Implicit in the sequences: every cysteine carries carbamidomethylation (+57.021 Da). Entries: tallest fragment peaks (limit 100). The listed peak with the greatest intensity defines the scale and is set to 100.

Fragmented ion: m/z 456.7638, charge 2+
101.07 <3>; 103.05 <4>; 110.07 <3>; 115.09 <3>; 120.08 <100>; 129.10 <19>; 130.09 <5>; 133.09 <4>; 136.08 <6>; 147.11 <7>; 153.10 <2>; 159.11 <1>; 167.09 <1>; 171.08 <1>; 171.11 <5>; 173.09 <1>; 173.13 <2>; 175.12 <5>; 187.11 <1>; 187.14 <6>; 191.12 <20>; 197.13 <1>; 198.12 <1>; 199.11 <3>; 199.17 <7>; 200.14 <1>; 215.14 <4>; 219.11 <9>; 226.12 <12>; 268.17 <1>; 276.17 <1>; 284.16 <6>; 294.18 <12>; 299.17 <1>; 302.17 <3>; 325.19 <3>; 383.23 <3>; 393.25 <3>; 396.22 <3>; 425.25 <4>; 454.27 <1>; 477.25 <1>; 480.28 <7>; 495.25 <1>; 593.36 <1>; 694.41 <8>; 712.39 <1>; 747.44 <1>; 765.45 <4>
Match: FATLSVFK
Est. probability: 0.99
Modified residues: none
Molecular formula: C45H69N9O11
Explained intensity: 74%
Protein match: Beta-2-glycoprotein 1 (APOH, P33703)
Location: 150-157
Order not shown by the fragments: none
Peak assignments:
m/z 120.08: imm. F
m/z 191.12: a2
m/z 129.10: y1-H2O
m/z 294.18: y2
m/z 219.11: b2
m/z 694.41: y6
m/z 147.11: y1
m/z 480.28: y4
m/z 284.16: int(TLS-H2O)
m/z 187.14: int(TL-CO)
m/z 130.09: y1-NH3
m/z 765.45: y7
m/z 215.14: int(TL)
m/z 302.17: int(TLS)
m/z 383.23: y7++
m/z 393.25: y3
m/z 159.11: int(SV-CO)
m/z 276.17: y2-H2O
m/z 187.11: int(SV)
m/z 197.13: int(TL-H2O)
m/z 593.36: y5
m/z 747.44: y7-H2O
m/z 173.09: int(AT)

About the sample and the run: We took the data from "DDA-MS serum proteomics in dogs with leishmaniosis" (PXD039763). Sample from Canis lupus familiaris. Serum from healthy and Leishmania-infected dogs was pooled and processed by enrichment and fractionation to build a DDA spectral library for later SWATH-MS. Proteins were subjected to digestion with trypsin. The mass spectrometer was Q Exactive.